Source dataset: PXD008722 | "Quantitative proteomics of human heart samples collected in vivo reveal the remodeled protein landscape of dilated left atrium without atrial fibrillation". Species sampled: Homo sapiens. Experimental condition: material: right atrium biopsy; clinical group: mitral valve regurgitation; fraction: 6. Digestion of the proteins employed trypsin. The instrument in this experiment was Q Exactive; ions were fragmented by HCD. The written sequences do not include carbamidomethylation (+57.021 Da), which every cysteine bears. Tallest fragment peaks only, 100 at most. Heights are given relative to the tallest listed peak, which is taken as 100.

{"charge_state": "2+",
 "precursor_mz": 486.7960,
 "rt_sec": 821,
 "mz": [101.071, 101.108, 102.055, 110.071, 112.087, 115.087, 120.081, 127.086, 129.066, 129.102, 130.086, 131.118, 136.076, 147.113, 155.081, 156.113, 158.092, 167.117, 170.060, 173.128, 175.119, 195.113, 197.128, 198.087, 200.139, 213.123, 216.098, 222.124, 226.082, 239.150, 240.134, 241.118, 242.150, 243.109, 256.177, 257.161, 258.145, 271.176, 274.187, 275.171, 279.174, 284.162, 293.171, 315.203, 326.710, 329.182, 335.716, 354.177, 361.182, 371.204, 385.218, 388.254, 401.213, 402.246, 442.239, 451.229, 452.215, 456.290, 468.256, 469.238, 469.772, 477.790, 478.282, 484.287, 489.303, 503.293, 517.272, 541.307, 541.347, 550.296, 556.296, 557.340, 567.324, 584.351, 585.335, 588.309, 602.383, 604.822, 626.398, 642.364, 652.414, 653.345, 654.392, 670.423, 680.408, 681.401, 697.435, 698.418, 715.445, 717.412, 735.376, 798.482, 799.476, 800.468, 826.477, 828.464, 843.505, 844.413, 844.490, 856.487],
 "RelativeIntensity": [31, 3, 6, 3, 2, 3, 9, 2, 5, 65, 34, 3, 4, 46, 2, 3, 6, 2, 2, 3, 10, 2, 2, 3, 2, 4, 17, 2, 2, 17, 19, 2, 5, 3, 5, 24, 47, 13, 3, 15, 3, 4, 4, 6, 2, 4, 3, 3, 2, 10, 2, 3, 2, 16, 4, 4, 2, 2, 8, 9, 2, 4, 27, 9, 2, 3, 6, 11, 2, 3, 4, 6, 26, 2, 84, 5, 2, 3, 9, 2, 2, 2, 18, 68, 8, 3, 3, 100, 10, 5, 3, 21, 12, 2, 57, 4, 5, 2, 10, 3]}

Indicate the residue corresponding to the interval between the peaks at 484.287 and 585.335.
With a residue mass of 101.048, threonine (T) matches the gap of 101.048.

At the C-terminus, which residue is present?
K = lysine.

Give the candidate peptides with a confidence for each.
#1 VRDLTIQK (prob. 99%)

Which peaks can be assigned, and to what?
immonium Q 101.071, immonium K 101.108, immonium R-NH3 112.087, y1-H2O 129.102, y1-NH3 130.086, y1 147.113, b2-NH3 239.150, IQ internal 242.150, b2 256.177, y2-H2O 257.161, y2-NH3 258.145, y2 275.171, b5-H2O(2+) 284.162, b5(2+) 293.171, b3-NH3 354.177, b3 371.204, RDL internal 385.218, y3 388.254, a4 456.290, p-H2O(2+) 477.790, p-NH3(2+) 478.282, b4 484.287, y4 489.303, a5 557.340, b5-H2O 567.324, b5 585.335, y5 602.383, a6 670.423, b6-H2O 680.408, b6 698.418, y6 717.412, a7 798.482, b7 826.477, y7-NH3 856.487